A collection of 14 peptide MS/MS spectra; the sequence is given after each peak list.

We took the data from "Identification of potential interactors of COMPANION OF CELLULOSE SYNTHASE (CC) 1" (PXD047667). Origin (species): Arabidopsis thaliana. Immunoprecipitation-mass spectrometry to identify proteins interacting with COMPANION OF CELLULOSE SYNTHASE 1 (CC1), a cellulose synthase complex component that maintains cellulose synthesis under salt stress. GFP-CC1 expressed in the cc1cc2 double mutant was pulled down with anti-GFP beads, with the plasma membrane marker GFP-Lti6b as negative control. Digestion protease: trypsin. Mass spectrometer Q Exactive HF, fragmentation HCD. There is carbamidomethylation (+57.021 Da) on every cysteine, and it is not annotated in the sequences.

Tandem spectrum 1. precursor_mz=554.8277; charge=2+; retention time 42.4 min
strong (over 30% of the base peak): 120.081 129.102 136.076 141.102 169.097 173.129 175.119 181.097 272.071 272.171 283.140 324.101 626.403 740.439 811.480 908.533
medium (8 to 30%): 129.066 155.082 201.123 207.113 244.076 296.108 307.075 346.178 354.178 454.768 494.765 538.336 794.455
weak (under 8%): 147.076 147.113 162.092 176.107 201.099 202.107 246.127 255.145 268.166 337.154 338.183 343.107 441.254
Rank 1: SIPANAPGILR (0.99)
Error: +0.7 ppm
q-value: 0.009
Matched peaks: 173.129: a2, 175.119: y1, 201.123: b2, 268.166: internal-PGI, 283.140: internal-PAN, 354.178: internal-PANA, 454.768: y9++, 538.336: y5-NH3, 626.403: y6, 740.439: y7, 794.455: y8-NH3, 811.480: y8, 908.533: y9

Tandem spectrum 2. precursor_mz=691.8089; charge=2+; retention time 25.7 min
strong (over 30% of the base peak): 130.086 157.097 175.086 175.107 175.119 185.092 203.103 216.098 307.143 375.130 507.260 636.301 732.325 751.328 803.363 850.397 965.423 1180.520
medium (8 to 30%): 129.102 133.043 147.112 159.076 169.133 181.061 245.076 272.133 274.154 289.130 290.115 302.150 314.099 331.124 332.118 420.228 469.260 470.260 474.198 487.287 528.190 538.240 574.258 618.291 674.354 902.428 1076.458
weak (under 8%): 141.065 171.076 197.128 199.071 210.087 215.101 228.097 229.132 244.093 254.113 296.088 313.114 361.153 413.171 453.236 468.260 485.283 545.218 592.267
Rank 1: TTSQDVDESICK (0.99)
Error: +0.1 ppm
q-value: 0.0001
Matched peaks: 129.102: y1-H2O, 130.086: y1-NH3, 133.043: immonium C(cam), 147.112: y1, 175.107: a2, 185.092: b2-H2O, 203.103: b2, 215.101: internal-DV, 216.098: internal-SQ, 244.093: internal-QD, 245.076: internal-DE, 289.130: y2-H2O, 290.115: y2-NH3, 307.143: y2, 313.114: internal-SQD-H2O, 331.124: internal-SQD, 361.153: internal-SIC, 420.228: y3, 507.260: y4, 538.240: y9-H2O++, 618.291: y5-H2O, 636.301: y5, 751.328: y6, 850.397: y7, 965.423: y8, 1180.520: y10

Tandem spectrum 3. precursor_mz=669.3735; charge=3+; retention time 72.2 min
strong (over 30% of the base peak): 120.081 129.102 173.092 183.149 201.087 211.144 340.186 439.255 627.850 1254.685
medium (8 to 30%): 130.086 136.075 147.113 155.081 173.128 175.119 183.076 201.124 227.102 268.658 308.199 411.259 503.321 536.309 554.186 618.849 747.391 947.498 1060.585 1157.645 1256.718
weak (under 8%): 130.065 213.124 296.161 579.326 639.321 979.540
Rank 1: EALPIEVPPLSLDEVKEK (0.90)
Error: +0.2 ppm
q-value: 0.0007
Matched peaks: 129.102: y1-H2O, 130.086: y1-NH3, 147.113: y1, 173.092: a2, 173.128: internal-LS-CO, 183.076: b2-H2O, 183.149: internal-LP-CO, 201.087: b2, 201.124: internal-LS, 211.144: internal-LP, 296.161: b3-H2O, 308.199: internal-PPL, 340.186: internal-PIE, 411.259: internal-PLSL, 439.255: internal-PIEV, 503.321: y4, 536.309: internal-PIEVP, 579.326: y10++, 618.849: y11-H2O++, 627.850: y11++, 747.391: y6, 947.498: y8, 1060.585: y9, 1157.645: y10, 1254.685: y11

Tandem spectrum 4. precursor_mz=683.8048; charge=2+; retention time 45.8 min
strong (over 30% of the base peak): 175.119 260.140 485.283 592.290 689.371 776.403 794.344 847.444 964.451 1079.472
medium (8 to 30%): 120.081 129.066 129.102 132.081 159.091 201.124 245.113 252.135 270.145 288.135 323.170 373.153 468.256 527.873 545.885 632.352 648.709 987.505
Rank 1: TWDGLSDGVCTR (0.90)
Error: -2.4 ppm
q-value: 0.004
Matched peaks: 159.091: immonium W, 175.119: y1, 260.140: a2, 288.135: b2, 592.290: y5, 794.344: y7, 964.451: y9, 1079.472: y10

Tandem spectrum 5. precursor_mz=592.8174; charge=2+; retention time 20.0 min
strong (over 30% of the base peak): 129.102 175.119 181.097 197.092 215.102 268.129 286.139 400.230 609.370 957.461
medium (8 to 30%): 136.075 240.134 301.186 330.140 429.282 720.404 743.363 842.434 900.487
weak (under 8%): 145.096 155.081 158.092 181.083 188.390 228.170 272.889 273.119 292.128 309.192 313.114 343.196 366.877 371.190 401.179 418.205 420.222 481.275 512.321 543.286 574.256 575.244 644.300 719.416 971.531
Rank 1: VKDVVEDPQR (0.99)
Error: +0.5 ppm
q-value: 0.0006
Matched peaks: 158.092: y1-NH3, 175.119: y1, 228.170: b2, 343.196: b3, 400.230: y3, 543.286: y9++, 644.300: y5, 743.363: y6, 842.434: y7, 957.461: y8

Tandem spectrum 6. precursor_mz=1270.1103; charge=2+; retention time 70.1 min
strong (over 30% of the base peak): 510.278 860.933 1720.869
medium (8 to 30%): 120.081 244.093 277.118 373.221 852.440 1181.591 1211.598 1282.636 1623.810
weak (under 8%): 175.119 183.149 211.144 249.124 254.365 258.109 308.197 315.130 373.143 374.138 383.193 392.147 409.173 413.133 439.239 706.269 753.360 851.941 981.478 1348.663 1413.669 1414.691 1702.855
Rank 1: FEDQEGLPPIMTSLEVQDHPTR (0.99)
Error: -0.0 ppm
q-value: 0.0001
Matched peaks: 120.081: immonium F, 175.119: y1, 183.149: internal-LP-CO, 211.144: internal-LP, 244.093: internal-DQ, 249.124: a2, 258.109: internal-QE, 277.118: b2, 308.197: internal-LPP, 315.130: internal-QEG, 373.221: y3, 374.138: b3-H2O, 392.147: b3, 439.239: internal-PPIM, 510.278: y4, 706.269: b6, 753.360: y6, 851.941: y15-H2O++, 852.440: y7, 860.933: y15++, 981.478: y8, 1181.591: y10, 1282.636: y11, 1413.669: y12, 1623.810: y14, 1702.855: y15-H2O, 1720.869: y15

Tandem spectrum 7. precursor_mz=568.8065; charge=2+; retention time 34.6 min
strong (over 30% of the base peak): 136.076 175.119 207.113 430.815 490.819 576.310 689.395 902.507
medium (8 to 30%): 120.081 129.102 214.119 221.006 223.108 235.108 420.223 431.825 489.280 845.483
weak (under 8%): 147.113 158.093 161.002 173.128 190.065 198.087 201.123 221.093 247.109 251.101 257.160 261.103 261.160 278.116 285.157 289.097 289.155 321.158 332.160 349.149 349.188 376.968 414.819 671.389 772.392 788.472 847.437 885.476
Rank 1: AYGGVLSGSAVR (0.99)
Error: -0.1 ppm
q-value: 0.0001
Matched peaks: 136.076: immonium Y, 158.093: y1-NH3, 173.128: internal-LS-CO, 175.119: y1, 201.123: internal-LS, 207.113: a2, 214.119: internal-GGV, 221.093: internal-YG, 235.108: b2, 257.160: y2-NH3, 278.116: internal-YGG, 321.158: a4, 349.149: b4, 489.280: y5, 576.310: y6, 671.389: y7-H2O, 689.395: y7, 845.483: y9, 885.476: y10-NH3, 902.507: y10

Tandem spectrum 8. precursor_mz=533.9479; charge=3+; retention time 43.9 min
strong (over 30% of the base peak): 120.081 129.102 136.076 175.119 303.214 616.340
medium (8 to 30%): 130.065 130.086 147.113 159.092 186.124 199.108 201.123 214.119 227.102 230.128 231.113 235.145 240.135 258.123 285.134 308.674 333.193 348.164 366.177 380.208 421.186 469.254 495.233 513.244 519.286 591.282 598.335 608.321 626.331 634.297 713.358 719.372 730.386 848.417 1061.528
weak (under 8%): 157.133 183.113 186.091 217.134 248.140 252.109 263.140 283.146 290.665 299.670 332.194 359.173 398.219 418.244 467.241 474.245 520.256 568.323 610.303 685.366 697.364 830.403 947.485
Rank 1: EVHFLPFNPTDKR (0.99)
Error: +0.8 ppm
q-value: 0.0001
Matched peaks: 120.081: immonium F, 175.119: y1, 199.108: internal-PT, 201.123: a2, 285.134: internal-HF, 299.670: y5-H2O++, 303.214: y2, 308.674: y5++, 348.164: b3-H2O, 359.173: internal-PFN, 366.177: b3, 398.219: internal-HFL, 418.244: y3, 495.233: b4-H2O, 513.244: b4, 519.286: y4, 598.335: y5-H2O, 608.321: b5-H2O, 616.340: y5, 626.331: b5, 713.358: b12++, 730.386: y6

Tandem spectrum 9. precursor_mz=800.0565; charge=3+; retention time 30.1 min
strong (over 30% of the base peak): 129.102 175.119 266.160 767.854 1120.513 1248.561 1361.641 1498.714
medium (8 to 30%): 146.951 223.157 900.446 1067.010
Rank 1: HKGSFETIHIQDSTGHEFATR (0.90)
Error: +0.6 ppm
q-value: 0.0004
Matched peaks: 175.119: y1, 266.160: b2, 900.446: b8, 1067.010: y19++, 1120.513: y10, 1248.561: y11, 1361.641: y12, 1498.714: y13

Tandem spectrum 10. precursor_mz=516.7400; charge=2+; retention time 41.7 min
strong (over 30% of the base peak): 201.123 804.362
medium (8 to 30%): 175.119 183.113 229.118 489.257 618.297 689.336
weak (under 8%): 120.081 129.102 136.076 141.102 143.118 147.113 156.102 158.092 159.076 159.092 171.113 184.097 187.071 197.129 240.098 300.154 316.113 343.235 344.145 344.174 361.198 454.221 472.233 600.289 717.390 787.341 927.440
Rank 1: DLDAEQWR (0.99)
Error: -1.7 ppm
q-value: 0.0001
Matched peaks: 158.092: y1-NH3, 159.076: internal-DA-CO, 159.092: immonium W, 175.119: y1, 187.071: internal-DA, 201.123: a2, 229.118: b2, 300.154: internal-LDA, 316.113: internal-DAE, 344.145: b3, 344.174: y2-NH3, 361.198: y2, 472.233: y3-NH3, 489.257: y3, 600.289: y4-H2O, 618.297: y4, 689.336: y5, 787.341: y6-NH3, 804.362: y6

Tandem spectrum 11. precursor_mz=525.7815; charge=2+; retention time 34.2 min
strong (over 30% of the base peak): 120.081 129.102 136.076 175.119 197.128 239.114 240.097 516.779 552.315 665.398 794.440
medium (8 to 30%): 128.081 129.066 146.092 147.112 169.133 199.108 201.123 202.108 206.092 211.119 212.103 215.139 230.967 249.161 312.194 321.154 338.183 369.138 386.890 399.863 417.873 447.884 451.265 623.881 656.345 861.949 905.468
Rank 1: QQEITLYR (0.99)
Error: -2.0 ppm
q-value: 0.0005
Matched peaks: 136.076: immonium Y, 175.119: y1, 197.128: internal-IT-H2O, 215.139: internal-IT, 239.114: b2-H2O, 240.097: b2-NH3, 321.154: y2-NH3, 338.183: y2, 369.138: b3-NH3, 451.265: y3, 516.779: precursor-H2O++, 552.315: y4, 665.398: y5, 794.440: y6, 905.468: y7-NH3

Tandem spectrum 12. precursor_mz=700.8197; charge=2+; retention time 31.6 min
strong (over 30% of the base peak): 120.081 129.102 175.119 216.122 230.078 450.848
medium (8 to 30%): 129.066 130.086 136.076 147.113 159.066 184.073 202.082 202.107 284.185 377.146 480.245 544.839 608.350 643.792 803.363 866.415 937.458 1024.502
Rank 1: NDFSAEEKDAFK (0.99)
Error: -0.5 ppm
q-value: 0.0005
Matched peaks: 120.081: immonium F, 129.102: y1-H2O, 130.086: y1-NH3, 147.113: y1, 202.082: a2, 230.078: b2, 377.146: b3, 480.245: y4, 608.350: y5, 643.792: y11++, 866.415: y7, 937.458: y8, 1024.502: y9

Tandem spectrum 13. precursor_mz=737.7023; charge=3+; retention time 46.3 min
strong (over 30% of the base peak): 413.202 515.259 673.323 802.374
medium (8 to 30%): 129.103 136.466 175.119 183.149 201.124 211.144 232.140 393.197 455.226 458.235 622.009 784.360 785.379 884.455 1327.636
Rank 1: KLAEDNNVPLSDIEGTGPEGR (0.90)
Error: +1.6 ppm
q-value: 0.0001
Matched peaks: 175.119: y1, 183.149: internal-PL-CO, 201.124: internal-LS, 211.144: internal-PL, 232.140: y2, 393.197: b7++, 413.202: internal-PLSD, 458.235: y4, 515.259: y5, 673.323: y7, 784.360: y8-H2O, 785.379: b7, 802.374: y8, 884.455: b8, 1327.636: y13

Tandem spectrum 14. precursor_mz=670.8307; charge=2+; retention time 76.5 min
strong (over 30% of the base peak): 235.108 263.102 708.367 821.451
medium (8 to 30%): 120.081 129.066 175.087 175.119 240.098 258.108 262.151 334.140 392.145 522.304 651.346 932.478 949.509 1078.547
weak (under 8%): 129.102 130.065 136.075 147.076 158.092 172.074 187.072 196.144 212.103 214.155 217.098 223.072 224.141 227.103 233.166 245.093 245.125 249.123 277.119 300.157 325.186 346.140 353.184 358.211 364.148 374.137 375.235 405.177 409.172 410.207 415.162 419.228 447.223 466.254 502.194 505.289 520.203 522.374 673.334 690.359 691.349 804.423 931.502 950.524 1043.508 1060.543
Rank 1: DFEQIGEFLSR (0.99)
Error: +4.5 ppm
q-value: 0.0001
Matched peaks: 120.081: immonium F, 158.092: y1-NH3, 175.119: y1, 187.072: internal-GE, 235.108: a2, 240.098: internal-EQ-H2O, 245.093: b2-H2O, 245.125: y2-NH3, 249.123: internal-FE-CO, 258.108: internal-EQ, 262.151: y2, 263.102: b2, 277.119: internal-FE, 300.157: internal-IGE, 334.140: internal-GEF, 358.211: y3-NH3, 364.148: a3, 374.137: b3-H2O, 375.235: y3, 392.145: b3, 405.177: internal-FEQ, 447.223: internal-IGEF, 466.254: y8-H2O++, 502.194: b4-H2O, 520.203: b4, 522.304: y4, 651.346: y5, 690.359: y6-H2O, 708.367: y6, 804.423: y7-NH3, 821.451: y7, 931.502: y8-H2O, 932.478: y8-NH3, 949.509: y8, 1060.543: y9-H2O, 1078.547: y9